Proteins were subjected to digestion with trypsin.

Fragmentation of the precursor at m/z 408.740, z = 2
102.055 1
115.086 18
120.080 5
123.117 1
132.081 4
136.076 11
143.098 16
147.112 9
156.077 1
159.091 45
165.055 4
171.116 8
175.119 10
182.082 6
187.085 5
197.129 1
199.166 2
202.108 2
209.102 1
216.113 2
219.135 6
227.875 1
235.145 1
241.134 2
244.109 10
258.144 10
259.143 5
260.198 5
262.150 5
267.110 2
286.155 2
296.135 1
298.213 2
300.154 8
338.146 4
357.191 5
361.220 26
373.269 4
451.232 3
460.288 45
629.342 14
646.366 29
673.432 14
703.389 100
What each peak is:
- 159.091: imm W
- 175.119: y1
- 216.113: internal-GW-28
- 244.109: internal-GW
- 262.150: y2
- 286.155: internal-WV
- 357.191: b3
- 361.220: y3
- 460.288: y4
- 629.342: y5-17
- 646.366: y5
- 703.389: y6
Possible identities:
- IGWVVSR - 99%
Formula: C38H61N11O9; Calculated monoisotopic mass: 815.4654 Da; Backbone bonds with an ion: 6 of 6; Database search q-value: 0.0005; Observed mass: 815.465 Da